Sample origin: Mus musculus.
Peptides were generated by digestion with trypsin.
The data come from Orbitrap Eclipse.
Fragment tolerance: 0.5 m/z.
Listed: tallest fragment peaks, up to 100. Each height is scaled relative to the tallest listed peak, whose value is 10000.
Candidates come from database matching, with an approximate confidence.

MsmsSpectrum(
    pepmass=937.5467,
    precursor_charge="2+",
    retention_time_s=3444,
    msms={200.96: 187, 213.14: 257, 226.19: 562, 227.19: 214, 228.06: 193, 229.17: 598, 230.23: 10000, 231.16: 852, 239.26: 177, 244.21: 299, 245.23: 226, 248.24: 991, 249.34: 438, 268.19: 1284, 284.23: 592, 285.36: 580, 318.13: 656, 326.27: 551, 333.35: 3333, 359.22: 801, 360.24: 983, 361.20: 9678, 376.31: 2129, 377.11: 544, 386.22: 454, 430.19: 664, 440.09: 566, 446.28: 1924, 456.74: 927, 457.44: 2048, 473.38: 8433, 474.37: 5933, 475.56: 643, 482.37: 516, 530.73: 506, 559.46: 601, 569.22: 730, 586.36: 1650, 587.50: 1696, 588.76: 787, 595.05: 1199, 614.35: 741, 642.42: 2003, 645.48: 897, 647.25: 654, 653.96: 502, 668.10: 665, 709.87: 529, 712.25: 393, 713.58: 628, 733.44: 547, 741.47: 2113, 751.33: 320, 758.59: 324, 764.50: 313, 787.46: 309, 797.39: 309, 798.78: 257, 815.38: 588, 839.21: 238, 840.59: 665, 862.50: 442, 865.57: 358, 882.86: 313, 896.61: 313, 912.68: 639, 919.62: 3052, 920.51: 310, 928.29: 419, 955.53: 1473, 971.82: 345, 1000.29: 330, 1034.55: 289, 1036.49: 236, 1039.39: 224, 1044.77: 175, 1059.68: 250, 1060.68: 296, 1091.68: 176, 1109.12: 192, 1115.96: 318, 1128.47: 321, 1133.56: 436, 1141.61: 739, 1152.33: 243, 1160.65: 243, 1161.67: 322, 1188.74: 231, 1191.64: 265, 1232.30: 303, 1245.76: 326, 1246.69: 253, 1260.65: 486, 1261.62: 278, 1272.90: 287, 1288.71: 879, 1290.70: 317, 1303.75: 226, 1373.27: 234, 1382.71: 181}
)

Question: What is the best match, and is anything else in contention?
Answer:
1. [+229.1629]-MIPAVVDGEFLPK[+229.1629] - 99%

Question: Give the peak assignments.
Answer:
- 333.35: a1
- 359.22: y1-NH3
- 361.20: b1
- 376.31: y1
- 446.28: a2
- 473.38: y2
- 586.36: y3
- 614.35: a4
- 642.42: b4
- 713.58: a5
- 733.44: y4
- 741.47: b5
- 840.59: b6
- 862.50: y5
- 919.62: y6
- 920.51: y6 M+1
- 955.53: b7
- 1034.55: y7
- 1141.61: b9
- 1288.71: b10
- 1303.75: y10

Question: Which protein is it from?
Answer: Pyrethroid hydrolase Ces2a (Ces2a, Q8QZR3), residues 308 to 320.

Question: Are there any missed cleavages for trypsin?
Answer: It has none.

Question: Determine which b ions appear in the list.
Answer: b1, b4, b5, b6, b7, b9 and b10.

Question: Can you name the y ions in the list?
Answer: y1, y2, y3, y4, y5, y6, y7 and y10.